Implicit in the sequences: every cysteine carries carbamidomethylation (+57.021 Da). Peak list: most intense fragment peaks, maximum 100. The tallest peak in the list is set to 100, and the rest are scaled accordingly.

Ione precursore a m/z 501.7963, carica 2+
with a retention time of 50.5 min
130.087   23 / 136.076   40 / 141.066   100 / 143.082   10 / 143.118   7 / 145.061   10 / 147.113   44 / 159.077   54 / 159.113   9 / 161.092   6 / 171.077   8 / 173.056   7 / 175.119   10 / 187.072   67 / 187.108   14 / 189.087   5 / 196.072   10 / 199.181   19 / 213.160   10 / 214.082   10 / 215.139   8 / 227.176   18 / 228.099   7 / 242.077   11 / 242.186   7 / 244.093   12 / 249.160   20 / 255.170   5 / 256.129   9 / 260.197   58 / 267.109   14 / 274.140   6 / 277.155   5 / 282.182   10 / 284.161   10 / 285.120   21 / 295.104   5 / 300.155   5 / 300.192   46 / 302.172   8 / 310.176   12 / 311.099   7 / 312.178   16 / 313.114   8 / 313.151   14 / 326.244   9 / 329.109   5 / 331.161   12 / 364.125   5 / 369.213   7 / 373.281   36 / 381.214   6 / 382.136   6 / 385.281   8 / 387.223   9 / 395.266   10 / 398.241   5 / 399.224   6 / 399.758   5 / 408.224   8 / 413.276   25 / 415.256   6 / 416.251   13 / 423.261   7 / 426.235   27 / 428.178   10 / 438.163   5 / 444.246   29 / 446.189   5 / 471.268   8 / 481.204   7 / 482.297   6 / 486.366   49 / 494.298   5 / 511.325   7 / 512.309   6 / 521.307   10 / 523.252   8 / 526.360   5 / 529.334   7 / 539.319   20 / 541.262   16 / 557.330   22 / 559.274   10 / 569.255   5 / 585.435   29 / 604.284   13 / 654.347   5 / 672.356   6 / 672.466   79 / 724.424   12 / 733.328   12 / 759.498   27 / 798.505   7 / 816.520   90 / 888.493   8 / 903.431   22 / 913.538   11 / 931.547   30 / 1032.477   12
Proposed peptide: ADGSSVLIIK
Estimated probability: 99%
Also possible: none
Mods: none; Formula: C44H79N11O15; Error: +2.3 ppm; Intensity explained: 47%; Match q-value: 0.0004; From protein: Titin (Ttn, A2ASS6); Species: Mus musculus; Precursor neutral mass: 1001.578 Da
Fragment matches: {"130.087": "y(1)-NH3", "147.113": "y(1)", "159.077": "a(2)", "187.072": "b(2)", "242.186": "y(2)-H2O", "244.093": "b(3)", "256.129": "int SSV-H2O", "260.197": "y(2)", "274.140": "int SSV", "282.182": "int SVL-H2O", "300.192": "int SVL", "313.114": "b(4)-H2O", "326.244": "int VLI", "331.161": "int GSSV", "373.281": "y(3)", "387.223": "int SSVL", "399.758": "y(8)-H2O²⁺", "413.276": "int SVLI", "486.366": "y(4)", "585.435": "y(5)", "672.466": "y(6)", "759.498": "y(7)", "798.505": "y(8)-H2O", "816.520": "y(8)", "913.538": "y(9)-H2O", "931.547": "y(9)"}
Another precursor seems to contribute: STGLIEGLEYEHR, 3+, precursor 501.92. Ions: y(1) 175.119, b(2) 189.087, y(2) 312.178, y(4) 604.284, y(5) 733.328, y(7) 903.431, y(8) 1032.477

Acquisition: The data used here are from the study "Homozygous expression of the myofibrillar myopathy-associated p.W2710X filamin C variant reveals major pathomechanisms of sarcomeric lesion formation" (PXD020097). Material from Mus musculus was analysed. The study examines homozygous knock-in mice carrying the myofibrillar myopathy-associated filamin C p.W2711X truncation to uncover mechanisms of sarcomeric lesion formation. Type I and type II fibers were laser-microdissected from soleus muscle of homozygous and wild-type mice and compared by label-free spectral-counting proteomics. Sample details: material: soleus muscle fiber sarcoplasm, laser-microdissected; extract: tryptic digest. Cleaved with trypsin. Mass spectrometer used: Q Exactive.